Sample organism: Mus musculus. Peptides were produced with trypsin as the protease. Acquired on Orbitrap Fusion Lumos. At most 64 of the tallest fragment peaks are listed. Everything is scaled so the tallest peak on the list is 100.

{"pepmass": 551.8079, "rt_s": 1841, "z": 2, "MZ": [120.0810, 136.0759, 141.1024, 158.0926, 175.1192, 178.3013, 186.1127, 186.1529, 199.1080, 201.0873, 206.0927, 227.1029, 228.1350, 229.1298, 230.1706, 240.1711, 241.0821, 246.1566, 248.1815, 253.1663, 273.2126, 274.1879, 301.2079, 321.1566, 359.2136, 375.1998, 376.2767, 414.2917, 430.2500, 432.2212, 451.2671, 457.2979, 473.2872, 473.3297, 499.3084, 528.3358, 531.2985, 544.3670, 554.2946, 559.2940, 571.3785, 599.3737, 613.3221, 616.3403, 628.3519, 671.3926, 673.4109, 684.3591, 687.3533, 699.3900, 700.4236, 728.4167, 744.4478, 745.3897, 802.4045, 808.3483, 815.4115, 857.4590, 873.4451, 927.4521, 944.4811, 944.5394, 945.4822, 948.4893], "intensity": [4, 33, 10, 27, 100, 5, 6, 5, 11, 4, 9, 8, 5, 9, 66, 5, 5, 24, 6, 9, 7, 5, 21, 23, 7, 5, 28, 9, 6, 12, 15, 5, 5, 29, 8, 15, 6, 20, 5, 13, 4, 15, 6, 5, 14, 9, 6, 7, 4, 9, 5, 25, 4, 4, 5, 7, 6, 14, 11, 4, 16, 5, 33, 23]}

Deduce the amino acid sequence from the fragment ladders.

The uncharged mass of the precursor at m/z 551.8079 (2+) is 1101.601 Da.

For the y series, read from the C-terminus and start from water plus a proton (19.018):
y1 175.1192: +156.1014 = R
y2 246.1566: +71.0374 = A
y3 375.1998: +129.0432 = E
y(n) 802.4045: +427.2047 = an unresolved gap
Mass difference, last y ion to MH+: 300.20 = A with the terminal +229.16

b ladder, read from the N-terminal end, beginning with a proton (1.007):
b1 301.2079: +300.2006 = A with the terminal +229.16
b2 414.2917: +113.0838 = L/I
b3 528.3358: +114.0441 = N
b4 599.3737: +71.0379 = A
b5 728.4167: +129.0430 = E
b6 857.4590: +129.0423 = E
The gap from the last b ion to the whole peptide (MH+, less water) is 227.14, which corresponds to possibly A + R, or L/I + N, or Q + V (order not shown)

The match is the peptide (+229.16)-ALNAEEAR. Its calculated mass is 1101.598 Da. Telling L from I takes more than these masses.

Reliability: very strong, 99%
Explained peaks:
- y1-NH3+, 158.0926
- y1+, 175.1192
- y2-NH3+, 229.1298
- intact tag, 230.1706
- y2+, 246.1566
- a1+, 273.2126
- b1+, 301.2079
- y3+, 375.1998
- b2+, 414.2917
- b3+, 528.3358
- a4+, 571.3785
- b4+, 599.3737
- a5+, 700.4236
- b5+, 728.4167
- y7+, 802.4045
- b6+, 857.4590